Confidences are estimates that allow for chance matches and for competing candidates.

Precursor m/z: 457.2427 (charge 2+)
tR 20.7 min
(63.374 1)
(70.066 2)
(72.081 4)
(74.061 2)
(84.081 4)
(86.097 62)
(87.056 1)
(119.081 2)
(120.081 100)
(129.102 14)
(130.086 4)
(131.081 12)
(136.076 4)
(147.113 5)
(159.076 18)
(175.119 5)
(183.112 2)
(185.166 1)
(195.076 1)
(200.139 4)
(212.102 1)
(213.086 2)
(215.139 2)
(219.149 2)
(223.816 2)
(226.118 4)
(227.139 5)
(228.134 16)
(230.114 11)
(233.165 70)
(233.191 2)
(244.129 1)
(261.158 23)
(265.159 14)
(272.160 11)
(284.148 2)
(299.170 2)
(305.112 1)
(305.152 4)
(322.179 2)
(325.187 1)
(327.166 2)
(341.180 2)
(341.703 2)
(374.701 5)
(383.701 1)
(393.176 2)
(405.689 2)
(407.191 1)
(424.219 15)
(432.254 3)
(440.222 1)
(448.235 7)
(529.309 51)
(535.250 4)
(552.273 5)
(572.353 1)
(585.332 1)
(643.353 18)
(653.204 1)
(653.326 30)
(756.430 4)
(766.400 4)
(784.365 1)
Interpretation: FLTQYNK
Chance of being right: 99%
Runners-up: none
Modifications: none
Chemical formula: C43H64N10O12
Mass error: +0.4 ppm
Bonds covered: 6 of 6
Protein match: Glycoside hydrolase family protein 48 (PSYICH_LOCUS4914, A0A9P0CRY6)
Location: 27-33
Neutral mass: 912.471 Da
Fragment annotation: 120.081 = imm. F; 233.165 = a2; 86.097 = imm. L/I; 653.326 = b5; 261.158 = b2; 424.219 = y3; 129.102 = y1-H2O; 230.114 = internal TQ; 448.235 = parent-H2O++; 374.701 = y6-H2O++; 147.113 = y1; 552.273 = y4; 766.400 = y6; 535.250 = y4-NH3; 84.081 = imm. K-NH3; 136.076 = imm. Y; 130.086 = y1-NH3; 393.176 = internal TQY; 327.166 = y5++; 74.061 = imm. T; 215.139 = internal LT; 212.102 = internal TQ-H2O; 87.056 = imm. N; 244.129 = y2-NH3; 407.191 = y3-NH3; 383.701 = y6++
Probably co-isolated: SALNPSGIR (2+, m/z 457.76): 159.076 = b2; 175.119 = y1; 272.160 = b3; 432.254 = y4; 529.309 = y5; 643.353 = y6; 756.430 = y7

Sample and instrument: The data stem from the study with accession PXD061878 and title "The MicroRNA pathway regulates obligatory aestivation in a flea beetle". Organism of origin: Psylliodes chrysocephalus. Conditions of this sample: material: whole body, adult females (pool of 4). Proteins were digested with trypsin. MS/MS on Q Exactive, fragmentation by HCD.